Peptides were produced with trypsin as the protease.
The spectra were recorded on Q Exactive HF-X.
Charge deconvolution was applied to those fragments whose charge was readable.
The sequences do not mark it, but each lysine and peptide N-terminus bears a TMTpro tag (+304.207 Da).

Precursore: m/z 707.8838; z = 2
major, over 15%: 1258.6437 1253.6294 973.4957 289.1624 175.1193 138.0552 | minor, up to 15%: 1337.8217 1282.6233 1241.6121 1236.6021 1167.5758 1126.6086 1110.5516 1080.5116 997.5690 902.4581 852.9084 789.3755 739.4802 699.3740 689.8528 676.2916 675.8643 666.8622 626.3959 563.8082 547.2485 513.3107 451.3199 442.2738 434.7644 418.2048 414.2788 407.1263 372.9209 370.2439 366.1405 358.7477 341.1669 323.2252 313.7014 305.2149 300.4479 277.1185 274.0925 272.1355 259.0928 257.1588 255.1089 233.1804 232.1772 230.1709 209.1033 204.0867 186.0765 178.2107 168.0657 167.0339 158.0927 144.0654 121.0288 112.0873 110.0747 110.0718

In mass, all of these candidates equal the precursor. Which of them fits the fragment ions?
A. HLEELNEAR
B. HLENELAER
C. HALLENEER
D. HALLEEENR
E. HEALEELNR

Answer: D
The b and y ions that match come to 3 for A, 3 for B, 12 for C, 17 for D and 6 for E.

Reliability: 99%
Identified fragments:
m/z 289.16: y2+
m/z 175.12: y1+
m/z 973.50: y8+
m/z 626.40: b3+
m/z 442.27: b1+
m/z 547.25: y4+
m/z 513.31: b2+
m/z 414.28: a1+
m/z 272.14: y2-NH3+
m/z 110.07: immonium H
m/z 902.46: y7+
m/z 418.20: y3+
m/z 305.21: whole tag
m/z 434.76: b5++
m/z 739.48: b4+
m/z 789.38: y6+
m/z 158.09: y1-NH3+
m/z 112.09: immonium R-NH3
m/z 1126.61: b7+
m/z 676.29: y5+
m/z 699.37: prec-NH3++
m/z 997.57: b6+
m/z 563.81: b7++
m/z 370.24: b4++